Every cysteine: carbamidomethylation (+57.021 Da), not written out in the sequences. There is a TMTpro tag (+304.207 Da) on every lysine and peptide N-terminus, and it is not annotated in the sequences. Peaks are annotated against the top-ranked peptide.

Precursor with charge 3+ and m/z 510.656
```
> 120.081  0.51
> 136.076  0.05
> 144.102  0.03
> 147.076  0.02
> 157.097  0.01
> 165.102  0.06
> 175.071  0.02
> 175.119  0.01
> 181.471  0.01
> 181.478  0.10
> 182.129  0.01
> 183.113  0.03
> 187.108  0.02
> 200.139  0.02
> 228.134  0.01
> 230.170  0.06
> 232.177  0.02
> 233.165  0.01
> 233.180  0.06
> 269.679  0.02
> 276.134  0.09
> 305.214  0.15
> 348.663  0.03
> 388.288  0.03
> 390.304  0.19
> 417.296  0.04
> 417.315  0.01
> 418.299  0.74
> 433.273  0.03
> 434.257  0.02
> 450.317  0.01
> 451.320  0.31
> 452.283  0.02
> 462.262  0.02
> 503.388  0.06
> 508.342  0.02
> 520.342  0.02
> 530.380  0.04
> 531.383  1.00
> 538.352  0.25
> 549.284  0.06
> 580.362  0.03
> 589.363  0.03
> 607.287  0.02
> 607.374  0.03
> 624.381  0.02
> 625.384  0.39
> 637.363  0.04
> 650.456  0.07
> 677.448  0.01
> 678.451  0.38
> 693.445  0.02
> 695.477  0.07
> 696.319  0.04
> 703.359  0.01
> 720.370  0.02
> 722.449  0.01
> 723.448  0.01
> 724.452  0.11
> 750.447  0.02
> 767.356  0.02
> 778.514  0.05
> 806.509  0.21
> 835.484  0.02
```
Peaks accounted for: b2 (531.383), b1 (418.299), immonium F (120.081), y3 (625.384), b3 (678.451), y1 (451.320), y2 (538.352), b4 (806.509), a1 (390.304), tag ion (305.214), y4 (724.452), int. FQ (276.134), a3 (650.456), a2 (503.388), a4 (778.514), y3-H2O (607.374), int. SS-CO (147.076), int. QV-CO (200.139), int. VS (187.108), y2-H2O (520.342), y5-NH3 (835.484), y2²⁺ (269.679), int. SS (175.071), int. QV (228.134)
Call: IIFQVSSK
Estimated probability: 99%
Also possible: none in contention
Mods: only the fixed ones
Theoretical neutral mass: 1528.9474 Da
Bonds covered: 7 of 7
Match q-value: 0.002
Neutral mass: 1528.946 Da
Order not fixed by the main ion series: none

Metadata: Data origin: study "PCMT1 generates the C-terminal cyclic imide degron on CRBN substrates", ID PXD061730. Species listed for the study: Homo sapiens and Mus musculus. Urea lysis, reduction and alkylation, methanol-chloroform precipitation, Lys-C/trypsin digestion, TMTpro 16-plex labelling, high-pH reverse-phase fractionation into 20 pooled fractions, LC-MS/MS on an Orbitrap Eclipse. Experimental condition: run type: fraction series; material: hippocampus; tmt channels: wild type and Crbn knockout mice (4 each); fraction: 14. Enzymatic digestion was performed using trypsin. Run on Orbitrap Eclipse, fragmented with HCD.